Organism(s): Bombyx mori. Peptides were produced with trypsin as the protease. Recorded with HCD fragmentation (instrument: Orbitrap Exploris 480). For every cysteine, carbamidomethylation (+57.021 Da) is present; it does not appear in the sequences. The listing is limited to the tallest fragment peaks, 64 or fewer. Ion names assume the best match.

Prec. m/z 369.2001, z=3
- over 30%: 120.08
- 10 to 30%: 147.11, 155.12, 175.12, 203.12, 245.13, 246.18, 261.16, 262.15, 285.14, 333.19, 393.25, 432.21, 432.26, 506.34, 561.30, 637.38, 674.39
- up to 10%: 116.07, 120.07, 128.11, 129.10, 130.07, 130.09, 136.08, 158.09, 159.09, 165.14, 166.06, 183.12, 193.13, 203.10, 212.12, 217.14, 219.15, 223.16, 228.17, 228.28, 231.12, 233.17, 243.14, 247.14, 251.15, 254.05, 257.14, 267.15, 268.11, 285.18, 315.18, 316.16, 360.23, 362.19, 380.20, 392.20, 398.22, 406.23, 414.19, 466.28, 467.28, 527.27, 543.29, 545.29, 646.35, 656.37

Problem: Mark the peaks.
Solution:
- y1+ +R, 175.12
- y2+ +S, 262.15
- y3+ +A, 333.19
- y4+ +V, 432.26
- y5+ +E, 561.30
- y6+ +L, 674.39
- y7++ +H, 406.23
- b3+ +FFH, 432.21
- b4+ +L, 545.29
- y1-NH3+, 158.09
- y3-H2O+, 315.18
- y3-NH3+, 316.16
- y5-H2O+, 543.29
- y6-H2O+, 656.37
- b3-H2O+, 414.19
- a2+, 267.15
- HL-CO internal, 223.16
- LE internal, 243.14
- HL internal, 251.15
- FH-CO internal, 257.14
- FH internal, 285.14
- HLE-H2O internal, 362.19
- HLE internal, 380.20
- FHL internal, 398.22
- FHLE internal, 527.27
- immonium F, 120.08

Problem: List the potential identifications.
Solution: FFHLEVASR
Confidence: 99%
Other possibilities: n/a

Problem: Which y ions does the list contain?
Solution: y1, y2, y3, y4, y5, y6 and y7.